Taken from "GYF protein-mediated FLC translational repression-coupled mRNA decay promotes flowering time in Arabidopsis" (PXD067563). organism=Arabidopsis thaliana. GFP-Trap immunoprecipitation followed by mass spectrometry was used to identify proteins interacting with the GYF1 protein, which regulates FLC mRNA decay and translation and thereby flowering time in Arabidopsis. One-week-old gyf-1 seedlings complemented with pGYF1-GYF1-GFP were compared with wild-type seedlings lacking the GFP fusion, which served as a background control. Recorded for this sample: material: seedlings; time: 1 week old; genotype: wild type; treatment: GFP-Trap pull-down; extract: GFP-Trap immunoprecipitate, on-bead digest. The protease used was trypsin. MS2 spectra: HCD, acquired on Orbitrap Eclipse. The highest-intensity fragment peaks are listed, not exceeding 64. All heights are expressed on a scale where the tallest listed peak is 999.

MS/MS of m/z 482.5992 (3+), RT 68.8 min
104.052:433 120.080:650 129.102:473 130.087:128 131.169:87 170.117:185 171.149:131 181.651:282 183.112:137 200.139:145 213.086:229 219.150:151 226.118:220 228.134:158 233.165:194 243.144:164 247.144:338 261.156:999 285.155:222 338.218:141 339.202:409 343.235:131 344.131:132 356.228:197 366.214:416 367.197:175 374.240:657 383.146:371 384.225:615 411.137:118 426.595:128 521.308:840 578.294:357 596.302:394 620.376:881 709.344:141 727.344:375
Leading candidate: QVGVPDMVVFLNK
Certainty: 99%
Not ruled out: none in contention
Calculated monoisotopic mass: 1444.7748 Da
Error: +0.7 ppm
Matched intensity: 76%
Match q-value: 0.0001
Neutral mass: 1444.776 Da
Fragment ions: immonium M at 104.052; immonium F at 120.080; y1-18 at 129.102; y1-17 at 130.087; a2 at 200.139; PD internal at 213.086; VF-28 internal at 219.150; b2 at 228.134; y2-18 at 243.144; VF internal at 247.144; y2 at 261.156; b3 at 285.155; y3-18 at 356.228; b4-18 at 366.214; b4-17 at 367.197; y3 at 374.240; b4 at 384.225; y4 at 521.308; b6-18 at 578.294; b6 at 596.302; y5 at 620.376; b7 at 727.344